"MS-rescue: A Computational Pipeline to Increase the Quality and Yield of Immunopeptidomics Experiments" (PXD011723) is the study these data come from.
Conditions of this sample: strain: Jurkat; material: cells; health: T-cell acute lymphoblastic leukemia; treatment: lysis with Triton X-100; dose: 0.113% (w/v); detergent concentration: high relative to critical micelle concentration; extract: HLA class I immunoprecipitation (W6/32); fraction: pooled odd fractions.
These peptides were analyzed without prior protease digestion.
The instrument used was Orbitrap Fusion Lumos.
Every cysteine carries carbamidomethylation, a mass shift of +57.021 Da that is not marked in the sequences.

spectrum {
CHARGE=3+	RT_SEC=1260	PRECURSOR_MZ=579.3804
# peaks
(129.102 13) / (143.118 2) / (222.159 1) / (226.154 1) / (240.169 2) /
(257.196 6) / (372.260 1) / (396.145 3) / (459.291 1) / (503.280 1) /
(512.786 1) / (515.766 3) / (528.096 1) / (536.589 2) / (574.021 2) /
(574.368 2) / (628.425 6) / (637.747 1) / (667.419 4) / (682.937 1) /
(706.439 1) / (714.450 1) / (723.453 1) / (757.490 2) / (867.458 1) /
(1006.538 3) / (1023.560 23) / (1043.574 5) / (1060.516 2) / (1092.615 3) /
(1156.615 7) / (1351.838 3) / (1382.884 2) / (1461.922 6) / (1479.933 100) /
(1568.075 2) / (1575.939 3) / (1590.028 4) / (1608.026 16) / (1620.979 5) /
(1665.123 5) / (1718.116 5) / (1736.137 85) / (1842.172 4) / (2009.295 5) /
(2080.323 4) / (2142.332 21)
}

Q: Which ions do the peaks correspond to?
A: 372.260 = y3 | 459.291 = y4 | 757.490 = y7 | 1382.884 = y14 | 1479.933 = y15 | 1608.026 = y16 | 257.196 = b2 | 129.102 = b2++ | 723.453 = b8 | 682.937 = b14++ | 1461.922 = b15 | 1590.028 = b16 | 240.169 = b2-NH3 | 226.154 = KP internal

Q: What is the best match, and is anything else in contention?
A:
1. KKPAAAGVKKVAKSPKK: very high